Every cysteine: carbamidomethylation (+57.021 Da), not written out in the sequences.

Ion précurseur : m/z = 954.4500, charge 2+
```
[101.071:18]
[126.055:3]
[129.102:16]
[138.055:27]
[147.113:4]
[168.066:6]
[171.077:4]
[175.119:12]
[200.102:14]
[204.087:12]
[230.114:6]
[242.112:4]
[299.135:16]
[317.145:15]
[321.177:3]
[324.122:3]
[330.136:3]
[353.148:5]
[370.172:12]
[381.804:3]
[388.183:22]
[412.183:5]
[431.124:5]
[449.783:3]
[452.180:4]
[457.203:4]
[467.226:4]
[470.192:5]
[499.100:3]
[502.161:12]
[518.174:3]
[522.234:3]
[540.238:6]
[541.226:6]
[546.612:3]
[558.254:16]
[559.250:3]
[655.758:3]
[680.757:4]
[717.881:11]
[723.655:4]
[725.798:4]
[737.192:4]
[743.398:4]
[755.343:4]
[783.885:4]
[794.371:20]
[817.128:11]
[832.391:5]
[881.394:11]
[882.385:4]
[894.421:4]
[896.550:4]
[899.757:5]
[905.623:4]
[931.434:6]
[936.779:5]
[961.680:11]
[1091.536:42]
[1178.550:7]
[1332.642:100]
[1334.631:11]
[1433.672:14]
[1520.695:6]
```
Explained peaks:
mz,ion
101.07,immonium Q
171.08,b2-H2O
175.12,y1
200.10,int. QA
230.11,int. TQ
242.11,int. PGS
299.14,b3-H2O
317.15,b3
370.17,b4-H2O
388.18,b4
457.20,b5-H2O
467.23,y3
558.25,b6-H2O
794.37,y6
881.39,y7
1091.54,y9
1332.64,y12
1433.67,y13
Putative peptide: STQASTPGSPLSPTEYER
Match confidence: almost certain, 99%
Mods: none
Elemental formula: C80H126N22O32
Precursor mass error: -2.8 ppm
Explained intensity: 55%
Order not fixed by the main ion series: S1-Q3, P7-S9, P10-L11, P13-E15, Y16-E17

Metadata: Biological source: Homo sapiens. Conditions of this sample: material: ejaculated spermatozoa. Tandem mass spectra were obtained by HCD.